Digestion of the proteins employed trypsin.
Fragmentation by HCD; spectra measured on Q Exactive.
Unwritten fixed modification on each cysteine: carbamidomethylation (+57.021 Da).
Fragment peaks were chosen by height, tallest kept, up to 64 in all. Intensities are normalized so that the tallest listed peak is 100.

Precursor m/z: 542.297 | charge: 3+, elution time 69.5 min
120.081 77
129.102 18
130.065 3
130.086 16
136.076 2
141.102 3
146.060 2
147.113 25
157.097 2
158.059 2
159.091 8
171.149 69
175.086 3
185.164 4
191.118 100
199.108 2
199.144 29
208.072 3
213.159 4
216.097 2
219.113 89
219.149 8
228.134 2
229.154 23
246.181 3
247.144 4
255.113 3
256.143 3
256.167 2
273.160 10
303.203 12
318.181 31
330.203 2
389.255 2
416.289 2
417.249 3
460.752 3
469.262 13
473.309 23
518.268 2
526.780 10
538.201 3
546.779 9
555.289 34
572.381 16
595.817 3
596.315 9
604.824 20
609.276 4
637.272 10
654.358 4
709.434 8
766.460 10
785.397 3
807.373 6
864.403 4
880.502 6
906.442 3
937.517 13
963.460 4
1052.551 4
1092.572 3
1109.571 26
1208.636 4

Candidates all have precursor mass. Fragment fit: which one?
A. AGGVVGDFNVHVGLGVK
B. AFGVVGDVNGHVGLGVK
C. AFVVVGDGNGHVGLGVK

The answer is C. Tally of matched b and y ions: 7 for A, 10 for B and 21 for C.

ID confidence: secure, 99%
Labelled peaks: 191.118 -> a(2), 219.113 -> b(2), 120.081 -> imm. F, 171.149 -> int VV-CO, 555.289 -> y(12)++, 318.181 -> b(3), 199.144 -> int VV, 1109.571 -> y(12), 147.113 -> y(1), 473.309 -> y(5), 229.154 -> y(2)-NH3, 604.824 -> y(13)++, 129.102 -> y(1)-H2O, 130.086 -> y(1)-NH3, 572.381 -> y(6), 937.517 -> y(10), 469.262 -> y(10)++, 303.203 -> y(3), 766.460 -> y(8), 526.780 -> y(11)++, 596.315 -> y(13)-NH3++, 546.779 -> y(12)-NH3++, 709.434 -> y(7), 219.149 -> int FV-CO, 880.502 -> y(9), 1052.551 -> y(11), 654.358 -> y(14)++, 1208.636 -> y(13), 247.144 -> int FV, 460.752 -> y(10)-NH3++, 595.817 -> y(13)-H2O++, 246.181 -> y(2), 417.249 -> b(4), 157.097 -> int VG, 389.255 -> a(4), 256.167 -> int VVG, 518.268 -> y(11)-NH3++, 416.289 -> y(4), 228.134 -> int GLG